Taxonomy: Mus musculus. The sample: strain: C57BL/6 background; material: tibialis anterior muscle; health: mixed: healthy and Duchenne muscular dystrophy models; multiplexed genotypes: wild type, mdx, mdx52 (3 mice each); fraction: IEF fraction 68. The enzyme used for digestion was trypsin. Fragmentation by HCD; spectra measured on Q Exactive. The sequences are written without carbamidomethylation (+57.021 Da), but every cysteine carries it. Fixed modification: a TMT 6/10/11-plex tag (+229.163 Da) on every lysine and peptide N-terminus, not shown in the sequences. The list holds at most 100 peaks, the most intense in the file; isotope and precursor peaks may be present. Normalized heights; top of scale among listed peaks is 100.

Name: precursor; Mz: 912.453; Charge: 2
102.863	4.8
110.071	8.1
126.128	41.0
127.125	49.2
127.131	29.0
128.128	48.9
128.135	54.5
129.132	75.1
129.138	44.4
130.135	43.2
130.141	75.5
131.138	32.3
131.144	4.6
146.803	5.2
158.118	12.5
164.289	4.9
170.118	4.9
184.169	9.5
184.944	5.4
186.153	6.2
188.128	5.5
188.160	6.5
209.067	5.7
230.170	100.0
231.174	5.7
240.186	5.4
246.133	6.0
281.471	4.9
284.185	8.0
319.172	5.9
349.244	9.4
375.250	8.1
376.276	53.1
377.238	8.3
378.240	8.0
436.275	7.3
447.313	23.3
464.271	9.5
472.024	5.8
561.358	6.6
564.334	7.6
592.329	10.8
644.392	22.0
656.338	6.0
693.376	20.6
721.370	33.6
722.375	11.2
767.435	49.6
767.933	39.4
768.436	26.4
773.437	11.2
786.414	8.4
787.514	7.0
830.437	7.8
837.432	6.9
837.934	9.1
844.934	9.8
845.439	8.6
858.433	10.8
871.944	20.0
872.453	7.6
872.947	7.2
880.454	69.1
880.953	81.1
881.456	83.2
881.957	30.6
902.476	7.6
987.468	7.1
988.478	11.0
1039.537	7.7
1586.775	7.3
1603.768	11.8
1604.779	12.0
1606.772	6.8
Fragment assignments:
110.071  H immonium
126.128  reporter
127.125  reporter
127.131  reporter
128.128  reporter
128.135  reporter
129.132  reporter
129.138  reporter
130.135  reporter
130.141  reporter
131.138  reporter
131.144  reporter
230.170  cleaved tag
231.174  cleaved tag M+1
349.244  a1+
376.276  y1+
377.238  b1+
436.275  a2+
447.313  y2+
464.271  b2+
561.358  y3+
564.334  a3+
592.329  b3+
644.392  y4-CH4SO+
693.376  a4+
721.370  b4+
722.375  b4+ M+1
773.437  y5-CH4SO+
830.437  a5+
837.432  y5+
858.433  b5+
880.454  parent-CH4SO++
880.953  parent-CH4SO++ M+1
881.456  parent-CH4SO++ M+2
881.957  parent-CH4SO++ M+3
902.476  y6-CH4SO+
987.468  b6+
1039.537  y7-CH4SO+
Possible sequences:
#1 FSQEHEEM[Oxidation]NAK [very strong]
Mods: oxidation on M8; Molecular formula: C72[13C]8H124N18[15N]2O26S; Calculated mass: 1822.8925 Da; Matched intensity: 76%; Observed mass: 1822.891 Da; Order taken from the database: E7-M8